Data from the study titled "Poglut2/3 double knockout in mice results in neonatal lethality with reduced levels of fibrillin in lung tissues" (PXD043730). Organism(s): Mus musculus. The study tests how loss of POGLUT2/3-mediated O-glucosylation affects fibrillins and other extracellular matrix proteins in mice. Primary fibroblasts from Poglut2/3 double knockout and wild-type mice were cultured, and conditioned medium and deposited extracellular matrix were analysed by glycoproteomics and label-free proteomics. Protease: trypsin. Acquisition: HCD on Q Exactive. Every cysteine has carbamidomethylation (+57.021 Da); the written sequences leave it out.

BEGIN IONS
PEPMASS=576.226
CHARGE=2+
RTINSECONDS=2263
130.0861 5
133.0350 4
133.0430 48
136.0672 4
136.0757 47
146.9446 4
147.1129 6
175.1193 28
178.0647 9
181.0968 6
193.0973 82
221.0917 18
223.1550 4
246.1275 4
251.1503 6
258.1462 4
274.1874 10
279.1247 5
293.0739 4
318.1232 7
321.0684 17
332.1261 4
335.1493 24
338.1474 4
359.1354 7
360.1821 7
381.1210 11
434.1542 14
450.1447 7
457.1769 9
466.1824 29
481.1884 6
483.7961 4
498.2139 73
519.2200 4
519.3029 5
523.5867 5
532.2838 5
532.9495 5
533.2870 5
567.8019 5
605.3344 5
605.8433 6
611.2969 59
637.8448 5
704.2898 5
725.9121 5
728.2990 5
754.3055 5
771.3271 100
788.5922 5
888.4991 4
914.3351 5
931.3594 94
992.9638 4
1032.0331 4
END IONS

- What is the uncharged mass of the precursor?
  The neutral mass is 1150.437 Da, from (m/z − 1.00728) × 2.

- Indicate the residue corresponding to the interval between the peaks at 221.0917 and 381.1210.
  Measured gap 160.0293 versus residue mass 160.0306: a match to cysteine (C) with carbamidomethylation.

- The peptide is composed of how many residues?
  The peptide has 8 residues.

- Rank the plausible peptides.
    GYCCIYCR (confidence 0.99)

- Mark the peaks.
  m/z 133.04: C(cam) immonium
m/z 136.08: Y immonium
m/z 175.12: y(1)
m/z 193.10: a(2)
m/z 221.09: b(2)
m/z 293.07: internal CC-CO
m/z 318.12: y(2)-NH3
m/z 321.07: internal CC
m/z 335.15: y(2)
m/z 381.12: b(3)
m/z 434.15: internal CCI
m/z 466.18: y(6)(2+)
m/z 481.19: y(3)-NH3
m/z 498.21: y(3)
m/z 611.30: y(4)
m/z 754.31: y(5)-NH3
m/z 771.33: y(5)
m/z 914.34: y(6)-NH3
m/z 931.36: y(6)

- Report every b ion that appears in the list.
  b2 and b3.

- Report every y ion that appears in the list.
  y1, y2, y3, y4, y5 and y6.

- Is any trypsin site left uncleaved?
  The peptide contains none.